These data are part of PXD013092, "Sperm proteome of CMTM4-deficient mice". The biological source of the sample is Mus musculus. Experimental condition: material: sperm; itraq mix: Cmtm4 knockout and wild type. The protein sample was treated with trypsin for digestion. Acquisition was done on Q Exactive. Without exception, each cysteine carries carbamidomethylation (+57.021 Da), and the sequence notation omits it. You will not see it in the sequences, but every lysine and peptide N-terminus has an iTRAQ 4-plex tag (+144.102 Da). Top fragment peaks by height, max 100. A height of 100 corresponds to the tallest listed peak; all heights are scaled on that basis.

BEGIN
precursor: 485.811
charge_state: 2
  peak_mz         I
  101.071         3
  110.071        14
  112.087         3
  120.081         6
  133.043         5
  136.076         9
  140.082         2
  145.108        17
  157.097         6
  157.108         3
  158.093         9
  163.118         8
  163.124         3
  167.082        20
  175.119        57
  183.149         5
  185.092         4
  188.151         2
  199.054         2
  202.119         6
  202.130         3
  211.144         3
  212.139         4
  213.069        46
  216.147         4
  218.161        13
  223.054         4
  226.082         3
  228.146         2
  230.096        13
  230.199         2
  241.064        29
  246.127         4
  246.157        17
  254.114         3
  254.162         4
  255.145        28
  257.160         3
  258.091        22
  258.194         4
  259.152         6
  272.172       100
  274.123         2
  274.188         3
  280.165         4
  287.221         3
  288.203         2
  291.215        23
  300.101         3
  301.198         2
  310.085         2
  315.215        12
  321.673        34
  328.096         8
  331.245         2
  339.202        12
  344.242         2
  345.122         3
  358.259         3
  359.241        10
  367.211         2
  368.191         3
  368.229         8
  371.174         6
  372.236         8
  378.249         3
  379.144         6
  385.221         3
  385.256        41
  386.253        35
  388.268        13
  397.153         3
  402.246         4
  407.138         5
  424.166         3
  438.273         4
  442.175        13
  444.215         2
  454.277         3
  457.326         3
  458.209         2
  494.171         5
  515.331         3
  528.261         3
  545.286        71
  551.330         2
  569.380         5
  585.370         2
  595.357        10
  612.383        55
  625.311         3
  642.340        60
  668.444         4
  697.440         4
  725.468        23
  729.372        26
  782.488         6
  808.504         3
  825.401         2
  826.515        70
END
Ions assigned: 175.119 -> y1+; 274.188 -> y2+; 402.246 -> y3+; 515.331 -> y4+; 612.383 -> y5+; 725.468 -> y6+; 246.157 -> b1+; 359.241 -> b2+; 569.380 -> b4+; 697.440 -> b5+; 157.108 -> y1-H2O+; 158.093 -> y1-NH3+; 257.160 -> y2-NH3+; 385.221 -> y3-NH3+; 595.357 -> y5-NH3+; 218.161 -> a1+; 331.245 -> a2+; 101.071 -> immonium Q; 112.087 -> immonium R-NH3; 145.108 -> intact tag
Peptide: TLPLQVR
Assignment confidence: 98%
Modified residues: only the fixed ones
Chemical formula: C41[13C]3H79N12[15N]O11
Intensity explained: 21%
From protein: Neuroblastoma amplified sequence (Nbas, E9Q411)
Residues: 1229-1235
Observed mass: 969.607 Da
Order taken from the database: none